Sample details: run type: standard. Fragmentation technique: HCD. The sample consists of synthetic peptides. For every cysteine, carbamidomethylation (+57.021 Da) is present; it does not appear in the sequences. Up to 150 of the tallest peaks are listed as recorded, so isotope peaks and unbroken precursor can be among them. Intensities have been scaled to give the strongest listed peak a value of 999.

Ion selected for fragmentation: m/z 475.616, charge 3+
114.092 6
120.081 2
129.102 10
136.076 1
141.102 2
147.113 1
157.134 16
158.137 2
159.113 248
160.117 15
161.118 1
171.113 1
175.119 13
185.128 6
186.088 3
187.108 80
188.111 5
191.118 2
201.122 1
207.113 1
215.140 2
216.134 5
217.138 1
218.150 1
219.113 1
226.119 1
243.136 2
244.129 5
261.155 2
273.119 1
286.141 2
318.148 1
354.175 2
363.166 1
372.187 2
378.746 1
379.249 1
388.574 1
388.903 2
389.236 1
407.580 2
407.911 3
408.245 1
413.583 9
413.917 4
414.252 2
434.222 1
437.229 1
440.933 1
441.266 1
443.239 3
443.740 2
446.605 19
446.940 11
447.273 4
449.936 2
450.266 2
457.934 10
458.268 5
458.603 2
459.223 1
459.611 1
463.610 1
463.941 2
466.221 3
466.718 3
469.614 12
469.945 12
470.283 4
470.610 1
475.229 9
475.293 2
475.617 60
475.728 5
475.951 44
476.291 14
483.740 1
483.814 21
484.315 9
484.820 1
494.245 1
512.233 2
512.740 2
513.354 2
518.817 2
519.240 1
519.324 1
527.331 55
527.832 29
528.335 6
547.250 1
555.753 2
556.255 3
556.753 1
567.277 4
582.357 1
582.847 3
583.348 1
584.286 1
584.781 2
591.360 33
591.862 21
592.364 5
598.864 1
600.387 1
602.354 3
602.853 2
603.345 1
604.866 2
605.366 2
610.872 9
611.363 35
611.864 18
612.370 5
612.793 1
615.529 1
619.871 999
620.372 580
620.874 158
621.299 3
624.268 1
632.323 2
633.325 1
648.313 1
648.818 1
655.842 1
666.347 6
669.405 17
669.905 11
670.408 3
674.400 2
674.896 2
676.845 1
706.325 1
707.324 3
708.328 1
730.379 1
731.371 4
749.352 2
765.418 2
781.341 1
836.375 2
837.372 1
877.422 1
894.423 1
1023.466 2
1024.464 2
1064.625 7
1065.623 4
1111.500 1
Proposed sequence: SVGQSPLRSPLKR
Chance of being right: 99%
Not ruled out: -
Calculated mass: 1423.8259 Da; Matched intensity: 91%; Backbone bonds with an ion: 9 of 12
Interpreted peaks: y1 175.12; y4 513.35; y5 600.39; y6^2 378.75; y8^2 483.81; y9^2 527.33; y10^2 591.36; y11^2 619.87; y11^3 413.58; y12^2 669.41; y12^3 446.61; b2 187.11; b3 244.13; b4 372.19; b5 459.22; y9-NH3^2 518.82; y10-H2O^2 582.36; y10-NH3^2 582.85; y11-NH3^2 611.36; b3-H2O 226.12; b4-H2O 354.18; a2 159.11; a3 216.13; prec-H2O^3 469.61; prec^3 475.62; GQ internal 186.09; GQS internal 273.12; a2 13C 160.12; a2 13C2 161.12; b2 13C 188.11; a3 13C 217.14; y6^2 13C 379.25; y11^3 13C 413.92; y11^3 13C2 414.25; y12^3 13C 446.94; y12^3 13C2 447.27; prec-H2O^3 13C 469.95; prec-H2O^3 13C2 470.28; prec^3 13C 475.95; y8^2 13C 484.32; y8^2 13C2 484.82; y9^2 13C 527.83; y9^2 13C2 528.34; y10-NH3^2 13C 583.35; y10^2 13C 591.86; y10^2 13C2 592.36; y11-NH3^2 13C 611.86; y11-NH3^2 13C2 612.37; y11^2 13C 620.37; y11^2 13C2 620.87; y12^2 13C 669.91; y12^2 13C2 670.41